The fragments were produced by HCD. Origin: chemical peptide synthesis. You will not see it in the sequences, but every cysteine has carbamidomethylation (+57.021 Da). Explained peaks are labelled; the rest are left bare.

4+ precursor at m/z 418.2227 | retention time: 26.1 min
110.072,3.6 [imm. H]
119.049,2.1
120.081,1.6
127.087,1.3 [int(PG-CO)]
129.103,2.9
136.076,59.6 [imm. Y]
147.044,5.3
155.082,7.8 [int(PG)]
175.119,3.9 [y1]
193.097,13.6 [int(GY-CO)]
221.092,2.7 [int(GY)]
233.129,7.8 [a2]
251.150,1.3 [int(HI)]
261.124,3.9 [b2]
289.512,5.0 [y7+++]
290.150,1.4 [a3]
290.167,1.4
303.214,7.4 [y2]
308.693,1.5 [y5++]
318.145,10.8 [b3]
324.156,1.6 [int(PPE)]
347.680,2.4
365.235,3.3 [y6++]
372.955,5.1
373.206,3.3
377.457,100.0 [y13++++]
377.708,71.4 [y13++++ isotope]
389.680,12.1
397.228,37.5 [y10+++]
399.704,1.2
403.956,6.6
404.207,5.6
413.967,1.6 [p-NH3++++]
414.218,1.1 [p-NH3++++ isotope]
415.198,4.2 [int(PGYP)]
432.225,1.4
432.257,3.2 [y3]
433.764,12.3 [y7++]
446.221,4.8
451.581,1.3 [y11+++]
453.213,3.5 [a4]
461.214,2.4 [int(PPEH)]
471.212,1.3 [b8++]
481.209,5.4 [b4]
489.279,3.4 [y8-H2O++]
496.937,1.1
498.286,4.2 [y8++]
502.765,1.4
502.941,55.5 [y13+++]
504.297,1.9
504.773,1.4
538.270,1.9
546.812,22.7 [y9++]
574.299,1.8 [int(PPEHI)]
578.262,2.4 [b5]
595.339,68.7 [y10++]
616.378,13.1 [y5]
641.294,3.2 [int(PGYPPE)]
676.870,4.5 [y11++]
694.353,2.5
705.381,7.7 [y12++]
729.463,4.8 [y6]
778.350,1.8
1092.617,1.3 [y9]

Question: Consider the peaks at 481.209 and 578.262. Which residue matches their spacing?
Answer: The gap amounts to 97.053; the matching residue is proline (P) at residue mass 97.053.

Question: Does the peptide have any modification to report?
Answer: No, there is none to report.

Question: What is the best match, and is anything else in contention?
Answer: YPGYPPEHIIAEKR
Confidence: 99%
Other possibilities: none